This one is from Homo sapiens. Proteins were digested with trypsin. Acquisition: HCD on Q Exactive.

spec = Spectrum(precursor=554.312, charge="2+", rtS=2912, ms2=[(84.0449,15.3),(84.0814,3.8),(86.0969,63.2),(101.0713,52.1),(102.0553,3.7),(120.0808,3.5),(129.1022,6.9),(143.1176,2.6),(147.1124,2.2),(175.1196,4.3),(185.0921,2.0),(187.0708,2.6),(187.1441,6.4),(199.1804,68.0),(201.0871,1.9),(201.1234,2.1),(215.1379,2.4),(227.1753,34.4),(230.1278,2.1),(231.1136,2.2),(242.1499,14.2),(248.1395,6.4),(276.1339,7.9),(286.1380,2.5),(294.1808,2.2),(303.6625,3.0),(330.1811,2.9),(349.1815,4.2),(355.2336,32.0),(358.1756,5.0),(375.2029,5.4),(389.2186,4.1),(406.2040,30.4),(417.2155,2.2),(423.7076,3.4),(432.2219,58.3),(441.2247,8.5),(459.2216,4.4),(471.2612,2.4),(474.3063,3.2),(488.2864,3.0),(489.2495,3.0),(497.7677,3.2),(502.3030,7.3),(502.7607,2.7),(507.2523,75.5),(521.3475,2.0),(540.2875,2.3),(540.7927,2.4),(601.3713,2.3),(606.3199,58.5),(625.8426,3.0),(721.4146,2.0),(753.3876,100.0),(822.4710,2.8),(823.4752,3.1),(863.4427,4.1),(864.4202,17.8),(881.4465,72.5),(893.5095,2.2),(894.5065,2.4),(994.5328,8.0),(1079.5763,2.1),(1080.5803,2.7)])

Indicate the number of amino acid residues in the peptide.
Residues: 10.

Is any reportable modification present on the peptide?
No.

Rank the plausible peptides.
1) LLQFVTGSSR | 99%

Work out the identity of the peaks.
84.04 -> imm Q-NH3, 86.10 -> imm L/I, 101.07 -> imm Q, 120.08 -> imm F, 175.12 -> y1, 199.18 -> a2, 201.12 -> int VT, 227.18 -> b2, 242.15 -> int LQ, 248.14 -> int QF-CO, 276.13 -> int QF, 303.66 -> y6(2+), 349.18 -> y3, 355.23 -> b3, 375.20 -> int QFV, 389.22 -> int LQF, 406.20 -> y4, 432.22 -> y8-H2O(2+), 441.22 -> y8(2+), 474.31 -> a4, 488.29 -> int LQFV, 497.77 -> y9(2+), 502.30 -> b4, 507.25 -> y5, 601.37 -> b5, 606.32 -> y6, 753.39 -> y7, 863.44 -> y8-H2O, 864.42 -> y8-NH3, 881.45 -> y8, 994.53 -> y9
Further peaks fit a co-eluting peptide: TLKGETTTEAVDAATAEKVFK (4+, m/z 553.29): 147.11 -> y1, 215.14 -> b2, 294.18 -> y2, 521.35 -> y4, 822.47 -> y7, 893.51 -> y8, 1079.58 -> y10